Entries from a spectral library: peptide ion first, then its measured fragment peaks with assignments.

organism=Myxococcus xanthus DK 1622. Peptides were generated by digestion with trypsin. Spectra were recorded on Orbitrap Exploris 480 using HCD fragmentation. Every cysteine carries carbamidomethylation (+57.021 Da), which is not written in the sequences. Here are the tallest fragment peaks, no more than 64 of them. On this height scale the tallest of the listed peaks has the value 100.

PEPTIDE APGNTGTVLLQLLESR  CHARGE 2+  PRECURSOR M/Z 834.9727
	799.450 | 100 "y15++"
	1228.725 | 83 "y11"
	971.591 | 69 "y8"
	858.502 | 66 "y7"
	826.454 | 60 "prec-NH3++"
	790.942 | 44 "y15-NH3++"
	745.425 | 39 "y6"
	1500.850 | 39 "y14"
	825.959 | 37 "prec-H2O++"
	1070.651 | 36 "y9"
	1329.788 | 35 "y12"
	262.151 | 34 "y2"
	1229.707 | 32
	340.163 | 31 "b4"
	391.195 | 30 "y3"
	269.125 | 26 "int(PGN)"
	1171.702 | 26 "y10"
	804.455 | 25
	388.183 | 24
	617.364 | 19 "y5"
	504.276 | 18 "y4"
	370.174 | 17 "int(PGNT)"
	441.209 | 17 "b5"
ID confidence: 0.90

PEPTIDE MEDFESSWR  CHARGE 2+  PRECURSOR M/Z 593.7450
	926.401 | 100 "y7"
	1055.445 | 42 "y8"
	811.374 | 34 "y6"
	535.264 | 28 "y4"
	664.306 | 28 "y5"
	261.091 | 27 "b2"
	732.400 | 22
	376.118 | 21 "b3"
	1109.640 | 12
	555.318 | 11
	355.072 | 11
	844.419 | 11
	777.900 | 10
	790.425 | 9
	601.296 | 9
	640.852 | 9
	831.474 | 8
	379.209 | 7
	343.160 | 7
	530.261 | 7
	669.782 | 7
	642.394 | 6
	1037.430 | 6 "y8-H2O"
	870.435 | 6
	784.472 | 6
	448.229 | 6 "y3"
	959.533 | 6
	585.313 | 6
	899.493 | 6
	361.201 | 6 "y2"
	713.289 | 6
	285.197 | 6
	512.813 | 6
	972.521 | 6
	599.354 | 6
	770.440 | 6
	743.446 | 5
	729.395 | 5
	479.258 | 5
	697.392 | 5
	584.334 | 5
	834.466 | 5
	314.171 | 5
	1024.620 | 4
	472.268 | 4
	508.289 | 4
	332.195 | 4
	769.434 | 4
	604.857 | 4
	983.521 | 4
	416.244 | 4
	748.354 | 4
	1039.560 | 4
	646.296 | 4 "y5-H2O"
	806.475 | 4
	304.164 | 4
	768.900 | 4
	333.194 | 4
	285.010 | 3
	756.395 | 3
	300.155 | 3
	648.368 | 3
	263.103 | 3 "int(DF)"
	777.409 | 3
ID confidence: 0.99